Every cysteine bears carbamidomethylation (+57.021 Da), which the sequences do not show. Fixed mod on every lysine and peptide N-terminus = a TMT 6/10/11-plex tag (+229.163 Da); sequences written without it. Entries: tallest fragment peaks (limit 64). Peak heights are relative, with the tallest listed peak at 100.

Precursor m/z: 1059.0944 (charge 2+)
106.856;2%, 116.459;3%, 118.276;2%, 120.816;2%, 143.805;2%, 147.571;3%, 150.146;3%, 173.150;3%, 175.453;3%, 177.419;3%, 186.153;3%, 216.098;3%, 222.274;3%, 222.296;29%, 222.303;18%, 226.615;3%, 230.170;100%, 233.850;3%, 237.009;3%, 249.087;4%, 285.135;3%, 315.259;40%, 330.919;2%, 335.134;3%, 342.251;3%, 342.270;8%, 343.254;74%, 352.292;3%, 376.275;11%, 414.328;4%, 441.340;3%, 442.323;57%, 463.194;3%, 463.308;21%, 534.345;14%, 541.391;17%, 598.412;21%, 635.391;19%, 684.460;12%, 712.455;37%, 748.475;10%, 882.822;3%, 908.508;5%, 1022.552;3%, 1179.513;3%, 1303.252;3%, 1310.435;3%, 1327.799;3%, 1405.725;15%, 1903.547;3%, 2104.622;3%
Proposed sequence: IVVGNPANTNCLTASK
Confidence in the match: 0.99
Mods: only the fixed ones; Share of listed intensity explained: 77%; Bonds covered: 12 of 15; Protein: Malate dehydrogenase, cytoplasmic (Mdh1, P14152); Organism: Mus musculus; Observed mass: 2116.174 Da; Specificity: one end was not made by the enzyme; Order not shown by the fragments: P6-T9
Fragment annotation: y1 (376.28), y2 (463.31), y3 (534.35), y4 (635.39), y5 (748.48), y6 (908.51), y7 (1022.55), y11 (1405.73), b1 (343.25), b2 (442.32), b3 (541.39), b4 (598.41), b5 (712.46), a1 (315.26), a2 (414.33), a5 (684.46), int(NT) (216.10), intact tag (230.17)

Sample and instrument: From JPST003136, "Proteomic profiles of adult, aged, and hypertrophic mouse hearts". Species sampled: Mus musculus. Sample conditions: strain: C57BL/6J; material: heart left ventricle. The proteins underwent trypsin digestion. The mass spectrometer used was Q Exactive, with HCD as the fragmentation method.